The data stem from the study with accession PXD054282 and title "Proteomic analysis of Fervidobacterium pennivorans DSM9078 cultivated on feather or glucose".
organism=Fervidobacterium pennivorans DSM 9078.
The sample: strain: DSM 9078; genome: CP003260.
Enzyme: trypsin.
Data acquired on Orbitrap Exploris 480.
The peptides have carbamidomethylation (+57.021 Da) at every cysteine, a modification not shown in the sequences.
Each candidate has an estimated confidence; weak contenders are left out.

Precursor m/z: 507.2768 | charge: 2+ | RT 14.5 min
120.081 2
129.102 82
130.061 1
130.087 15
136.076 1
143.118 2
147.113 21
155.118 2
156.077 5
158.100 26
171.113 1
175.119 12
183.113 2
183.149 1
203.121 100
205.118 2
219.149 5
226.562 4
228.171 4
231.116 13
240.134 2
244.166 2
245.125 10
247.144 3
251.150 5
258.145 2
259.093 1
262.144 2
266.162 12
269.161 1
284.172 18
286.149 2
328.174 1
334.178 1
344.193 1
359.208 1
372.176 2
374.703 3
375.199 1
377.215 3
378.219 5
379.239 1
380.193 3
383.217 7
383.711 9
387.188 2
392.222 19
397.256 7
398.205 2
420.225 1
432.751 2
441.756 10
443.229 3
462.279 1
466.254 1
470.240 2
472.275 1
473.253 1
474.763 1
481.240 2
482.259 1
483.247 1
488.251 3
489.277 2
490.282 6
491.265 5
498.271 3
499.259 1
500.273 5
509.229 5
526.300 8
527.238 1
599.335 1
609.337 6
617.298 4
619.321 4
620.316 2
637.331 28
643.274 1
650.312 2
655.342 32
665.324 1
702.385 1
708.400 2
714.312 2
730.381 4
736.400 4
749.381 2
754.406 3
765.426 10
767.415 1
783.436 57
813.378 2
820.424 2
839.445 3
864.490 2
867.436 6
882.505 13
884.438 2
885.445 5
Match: MVKEELHK
ID confidence: 99%
Calculated monoisotopic mass: 1012.5376 Da | Error: +1.5 ppm | Matched intensity: 74% | Species: Fervidobacterium pennivorans | Observed mass: 1012.539 Da | Order taken from the database: none
Labelled peaks: {"y1-H2O": 129.102, "y1-NH3": 130.087, "y1": 147.113, "a2": 203.121, "internal VK": 228.171, "b2": 231.116, "internal KE-H2O": 240.134, "internal LH": 251.150, "internal KE": 258.145, "internal EE": 259.093, "y2-H2O": 266.162, "y2": 284.172, "y5 2+": 328.174, "b3": 359.208, "internal EEL": 372.176, "internal ELH": 380.193, "y6-H2O 2+": 383.217, "y6-NH3 2+": 383.711, "internal KEE": 387.188, "y6 2+": 392.222, "y3": 397.256, "y7-H2O 2+": 432.751, "y7 2+": 441.756, "b4-H2O": 470.240, "b4": 488.251, "precursor-H2O 2+": 498.271, "internal KEEL": 500.273, "y4": 526.300, "b5": 617.298, "y5-H2O": 637.331, "y5": 655.342, "a6": 702.385, "b6": 730.381, "y6-H2O": 765.426, "y6": 783.436, "a7": 839.445, "y7-H2O": 864.490, "b7": 867.436, "y7": 882.505}